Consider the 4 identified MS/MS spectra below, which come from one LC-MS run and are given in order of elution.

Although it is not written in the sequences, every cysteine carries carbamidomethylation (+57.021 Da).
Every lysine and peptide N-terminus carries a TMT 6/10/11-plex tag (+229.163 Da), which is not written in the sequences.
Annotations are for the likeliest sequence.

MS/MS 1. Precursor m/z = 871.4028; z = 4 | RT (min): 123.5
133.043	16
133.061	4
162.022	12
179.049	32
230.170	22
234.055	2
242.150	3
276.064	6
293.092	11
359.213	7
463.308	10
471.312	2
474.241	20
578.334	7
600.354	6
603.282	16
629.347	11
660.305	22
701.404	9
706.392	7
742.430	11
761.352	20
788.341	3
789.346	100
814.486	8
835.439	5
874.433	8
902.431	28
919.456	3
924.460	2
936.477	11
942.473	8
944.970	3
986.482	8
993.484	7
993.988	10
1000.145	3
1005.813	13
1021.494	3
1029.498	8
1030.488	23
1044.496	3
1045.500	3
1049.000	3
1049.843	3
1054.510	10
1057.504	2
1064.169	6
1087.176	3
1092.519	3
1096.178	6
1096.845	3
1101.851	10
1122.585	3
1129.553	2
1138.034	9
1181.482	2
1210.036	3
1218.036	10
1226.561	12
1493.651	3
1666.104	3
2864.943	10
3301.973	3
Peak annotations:
133.043 imm C(cam)
179.049 y(1)+
230.170 intact tag
242.150 int. IQ
276.064 y(2)-NH3+
293.092 y(2)+
359.213 b(1)+
474.241 b(2)+
603.282 b(3)+
660.305 b(4)+
761.352 a(5)+
789.346 b(5)+
874.433 a(6)+
902.431 b(6)+
942.473 int. PENKED
986.482 b(13)++
1005.813 b(22)+++
1021.494 b(14)-NH3++
1030.488 b(7)+
1101.851 b(25)+++
1181.482 y(10)+
1218.036 y(19)-NH3++
1226.561 y(19)++
Call: EDEGEIQPENKEDSIENVRETDSSNC selected as M+1 (highly likely, 90%)
Modifications: only the fixed ones
Elemental formula: C134[13C]8H227N37[15N]2O60S
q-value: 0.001

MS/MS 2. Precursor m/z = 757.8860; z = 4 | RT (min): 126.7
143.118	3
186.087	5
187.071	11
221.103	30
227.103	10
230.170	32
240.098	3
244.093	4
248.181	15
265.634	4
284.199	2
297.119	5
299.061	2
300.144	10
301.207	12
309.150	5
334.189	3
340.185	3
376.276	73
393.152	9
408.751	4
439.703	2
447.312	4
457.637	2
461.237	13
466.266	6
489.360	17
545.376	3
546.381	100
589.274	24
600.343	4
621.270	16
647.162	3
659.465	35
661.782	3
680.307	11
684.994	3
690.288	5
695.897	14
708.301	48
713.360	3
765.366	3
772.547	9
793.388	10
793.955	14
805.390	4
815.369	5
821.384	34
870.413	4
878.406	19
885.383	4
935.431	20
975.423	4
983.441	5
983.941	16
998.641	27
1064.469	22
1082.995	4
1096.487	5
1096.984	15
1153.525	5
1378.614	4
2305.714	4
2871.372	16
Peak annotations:
186.087 int. QG
187.071 int. GE
227.103 int. PE
230.170 intact tag
244.093 int. GGE
284.199 int. LLG
301.207 b(1)+
334.189 int. PVH
340.185 int. PEL
376.276 y(1)+
461.237 b(2)+
489.360 y(2)+
546.381 y(3)+
621.270 b(3)+
659.465 y(4)+
680.307 a(4)+
690.288 b(4)-H2O+
708.301 b(4)+
772.547 y(5)+
793.388 a(5)+
821.384 b(5)+
878.406 b(6)+
935.431 b(7)+
998.641 y(7)+
1064.469 b(8)+
Call: ACCSLGGEQGQPVHM(ox)GDPELLGIK selected as M+1 (highly likely, 85%); else ACCSLGGEQGQP(ox)VHMGDPELLGIK selected as M+1 (less likely, 10%)
Modifications: oxidation on M15
Elemental formula: C122[13C]8H213N33[15N]2O41S3
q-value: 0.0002

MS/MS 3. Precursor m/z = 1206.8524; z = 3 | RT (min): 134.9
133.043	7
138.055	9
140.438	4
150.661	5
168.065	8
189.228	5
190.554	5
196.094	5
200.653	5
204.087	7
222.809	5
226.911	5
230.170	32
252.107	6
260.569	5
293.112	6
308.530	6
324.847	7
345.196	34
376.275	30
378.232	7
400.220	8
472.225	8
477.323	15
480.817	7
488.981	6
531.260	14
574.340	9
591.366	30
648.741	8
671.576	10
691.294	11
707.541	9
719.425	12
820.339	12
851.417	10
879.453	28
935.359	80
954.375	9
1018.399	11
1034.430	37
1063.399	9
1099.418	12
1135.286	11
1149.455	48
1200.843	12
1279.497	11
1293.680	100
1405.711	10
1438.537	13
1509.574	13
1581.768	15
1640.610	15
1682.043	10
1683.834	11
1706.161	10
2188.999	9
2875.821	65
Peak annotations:
133.043 imm C(cam)
230.170 intact tag
345.196 b(1)+
376.275 y(1)+
477.323 y(2)+
531.260 b(3)+
574.340 y(3)-NH3+
591.366 y(3)+
691.294 b(4)+
719.425 y(4)+
820.339 b(5)+
879.453 y(5)+
935.359 b(6)+
1034.430 b(7)+
1149.455 b(8)+
1200.843 parent-NH3+++
1293.680 y(9)+
1438.537 b(10)+
1509.574 b(11)+
1581.768 y(11)+
1640.610 b(12)+
Call: DGECEDVDECAMGTHTCQPGFLCQNTK selected as M+1 (almost certain, 99%)
Modifications: only the fixed ones
Elemental formula: C140[13C]8H231N39[15N]2O54S5
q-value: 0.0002

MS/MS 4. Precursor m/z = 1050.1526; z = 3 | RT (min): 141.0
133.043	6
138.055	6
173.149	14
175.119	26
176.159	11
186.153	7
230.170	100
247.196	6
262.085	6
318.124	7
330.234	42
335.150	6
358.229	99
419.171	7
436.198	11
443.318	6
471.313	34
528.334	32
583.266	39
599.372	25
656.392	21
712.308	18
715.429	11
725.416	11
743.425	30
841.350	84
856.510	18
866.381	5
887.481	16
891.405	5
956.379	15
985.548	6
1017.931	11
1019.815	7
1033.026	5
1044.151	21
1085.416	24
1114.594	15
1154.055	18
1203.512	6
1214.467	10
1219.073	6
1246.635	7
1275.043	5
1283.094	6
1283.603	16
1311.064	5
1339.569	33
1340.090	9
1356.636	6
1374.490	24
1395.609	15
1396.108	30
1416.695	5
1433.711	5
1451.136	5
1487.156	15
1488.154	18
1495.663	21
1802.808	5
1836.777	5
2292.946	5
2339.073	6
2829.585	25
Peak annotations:
133.043 imm C(cam)
175.119 y(1)+
230.170 intact tag
262.085 int. TC
318.124 y(2)-NH3+
330.234 a(1)+
335.150 y(2)+
358.229 b(1)+
419.171 y(3)-NH3+
436.198 y(3)+
443.318 a(2)+
471.313 b(2)+
528.334 b(3)+
583.266 y(4)+
599.372 b(4)+
656.392 b(5)+
712.308 y(5)+
715.429 a(6)+
725.416 b(6)-H2O+
743.425 b(6)+
841.350 y(6)+
856.510 b(7)+
866.381 y(11)++
887.481 b(13)++
956.379 y(7)+
985.548 b(8)+
1044.151 parent-NH3+++
1085.416 y(8)+
1114.594 b(9)+
1154.055 b(17)++
1214.467 y(9)+
1275.043 y(19)++
1283.094 b(19)++
1283.603 b(19)++ isotope
1356.636 b(20)++
1374.490 y(10)+
1395.609 y(22)++
1396.108 y(22)++ isotope
1416.695 b(12)+
1487.156 b(22)++
Call: QLGAGSIEECAAKCEEDEEFTCR selected as M+1 (almost certain, 99%)
Modifications: only the fixed ones
Elemental formula: C123[13C]8H209N33[15N]2O48S3
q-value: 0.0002

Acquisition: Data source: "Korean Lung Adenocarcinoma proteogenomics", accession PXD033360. The biological material was derived from Homo sapiens. Experimental condition: material: lung tissue; clinical group: never-smoker lung adenocarcinoma without EGFR or ALK alteration; extract: tryptic peptides, high-pH reversed-phase fraction, global proteome; fraction: 13. Enzymatic digestion was performed using trypsin. Peptides were fragmented with HCD and the spectra were recorded on Q Exactive.